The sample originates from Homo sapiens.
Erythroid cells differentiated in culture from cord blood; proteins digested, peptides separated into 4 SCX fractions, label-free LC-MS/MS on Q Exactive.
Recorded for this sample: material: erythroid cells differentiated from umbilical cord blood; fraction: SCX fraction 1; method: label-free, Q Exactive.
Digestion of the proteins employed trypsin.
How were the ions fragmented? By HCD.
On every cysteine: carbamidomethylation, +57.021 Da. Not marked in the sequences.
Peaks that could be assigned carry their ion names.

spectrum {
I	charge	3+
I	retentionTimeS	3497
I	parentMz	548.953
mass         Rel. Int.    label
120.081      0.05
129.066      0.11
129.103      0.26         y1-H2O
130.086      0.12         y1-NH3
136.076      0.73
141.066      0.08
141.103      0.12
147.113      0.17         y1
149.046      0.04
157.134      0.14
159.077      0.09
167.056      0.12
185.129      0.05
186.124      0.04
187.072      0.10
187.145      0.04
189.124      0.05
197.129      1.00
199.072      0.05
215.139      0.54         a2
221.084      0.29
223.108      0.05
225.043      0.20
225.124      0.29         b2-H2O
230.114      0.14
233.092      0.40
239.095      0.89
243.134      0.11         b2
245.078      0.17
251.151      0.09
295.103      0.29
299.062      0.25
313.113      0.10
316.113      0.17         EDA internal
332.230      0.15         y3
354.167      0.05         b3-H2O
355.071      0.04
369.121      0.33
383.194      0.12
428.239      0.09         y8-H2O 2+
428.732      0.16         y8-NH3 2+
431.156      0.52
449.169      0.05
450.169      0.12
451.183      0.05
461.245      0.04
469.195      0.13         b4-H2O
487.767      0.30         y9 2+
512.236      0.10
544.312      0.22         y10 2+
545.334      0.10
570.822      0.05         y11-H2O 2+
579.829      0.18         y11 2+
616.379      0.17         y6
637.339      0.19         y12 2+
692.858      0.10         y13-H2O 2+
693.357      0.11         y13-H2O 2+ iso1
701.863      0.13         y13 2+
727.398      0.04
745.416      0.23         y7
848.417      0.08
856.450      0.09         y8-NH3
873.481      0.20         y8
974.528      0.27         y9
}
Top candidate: ELEDALTQEANVGKK, almost certain
PTMs: none | Chemical formula: C69H117N19O27 | Theoretical neutral mass: 1643.8366 Da | Explained intensity: 38% | Cleavages seen: 10 of 14 | Protein: E3 ubiquitin-protein ligase TRIM58 (TRIM58, Q8NG06) | Species: Homo sapiens